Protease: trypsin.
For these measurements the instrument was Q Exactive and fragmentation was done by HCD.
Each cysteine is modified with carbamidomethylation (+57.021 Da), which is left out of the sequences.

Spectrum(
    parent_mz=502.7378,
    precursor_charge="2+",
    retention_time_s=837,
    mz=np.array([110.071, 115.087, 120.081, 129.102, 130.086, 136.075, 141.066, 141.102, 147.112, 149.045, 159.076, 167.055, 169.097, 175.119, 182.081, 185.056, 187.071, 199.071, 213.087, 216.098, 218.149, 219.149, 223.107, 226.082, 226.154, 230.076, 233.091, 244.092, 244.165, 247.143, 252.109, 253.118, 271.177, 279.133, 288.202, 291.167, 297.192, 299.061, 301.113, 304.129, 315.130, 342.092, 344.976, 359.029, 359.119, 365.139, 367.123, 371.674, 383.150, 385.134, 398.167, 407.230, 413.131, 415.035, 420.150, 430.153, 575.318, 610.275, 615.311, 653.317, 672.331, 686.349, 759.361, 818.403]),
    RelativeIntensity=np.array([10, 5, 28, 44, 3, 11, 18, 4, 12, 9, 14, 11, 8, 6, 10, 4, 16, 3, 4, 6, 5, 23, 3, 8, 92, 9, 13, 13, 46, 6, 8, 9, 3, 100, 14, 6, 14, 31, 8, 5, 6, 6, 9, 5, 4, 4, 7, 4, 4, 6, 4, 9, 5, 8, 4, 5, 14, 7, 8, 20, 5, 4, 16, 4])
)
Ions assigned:
m/z 136.075: imm(Y)
m/z 159.076: a2
m/z 182.081: y1
m/z 187.071: b2
m/z 279.133: y2
m/z 297.192: int. APK
m/z 301.113: b3
m/z 315.130: int. NEA
m/z 359.119: int. DNE
m/z 407.230: y3
m/z 413.131: b4-NH3
m/z 430.153: b4
m/z 575.318: y5
m/z 686.349: y6-H2O
m/z 818.403: y7
Candidates, best first:
#1 ADNEAPKPY	99%
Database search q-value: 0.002; Precursor neutral mass: 1003.461 Da; Termini: one end was not made by the enzyme; Residues the ladder does not order: A1-D2, A5-P6